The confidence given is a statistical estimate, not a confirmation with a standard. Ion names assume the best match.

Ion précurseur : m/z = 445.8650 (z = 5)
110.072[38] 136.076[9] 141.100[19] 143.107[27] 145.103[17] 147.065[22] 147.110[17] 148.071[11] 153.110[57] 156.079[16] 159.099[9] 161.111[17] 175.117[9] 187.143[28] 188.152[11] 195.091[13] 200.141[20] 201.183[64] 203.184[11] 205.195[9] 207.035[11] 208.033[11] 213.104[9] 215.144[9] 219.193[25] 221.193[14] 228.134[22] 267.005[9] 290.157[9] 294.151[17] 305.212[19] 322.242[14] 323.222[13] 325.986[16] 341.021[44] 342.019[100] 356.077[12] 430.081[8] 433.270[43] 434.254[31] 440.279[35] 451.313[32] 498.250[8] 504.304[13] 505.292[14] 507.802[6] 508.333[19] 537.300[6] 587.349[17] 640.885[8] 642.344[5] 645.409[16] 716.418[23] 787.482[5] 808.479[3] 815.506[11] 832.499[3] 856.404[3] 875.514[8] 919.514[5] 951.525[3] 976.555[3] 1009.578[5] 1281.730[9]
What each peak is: 110.072: imm. H; 305.212: intact tag; 433.270: b1; 451.313: y1; 504.304: b2; 505.292: y7++; 508.333: y2; 587.349: b3-H2O; 640.885: y10++; 645.409: y3; 815.506: y5; 832.499: b5; 1009.578: y7
Call: [iTRAQ8plex]-QATINIGTIGHVAHGK[iTRAQ8plex]
How sure: secure, 99%
Other contenders: none in contention
Mods: an iTRAQ 8-plex tag on the N-terminus and an iTRAQ 8-plex tag on K16; Theoretical neutral mass: 2224.2902 Da; Mass error: -0.7 ppm; Matched intensity: 21%; Measured neutral mass: 2224.289 Da

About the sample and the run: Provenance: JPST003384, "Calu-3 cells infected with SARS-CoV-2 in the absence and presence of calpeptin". The sample was taken from Homo sapiens. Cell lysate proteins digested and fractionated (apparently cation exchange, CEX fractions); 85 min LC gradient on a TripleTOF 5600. The enzyme used for digestion was trypsin. Instrument | TripleTOF 5600.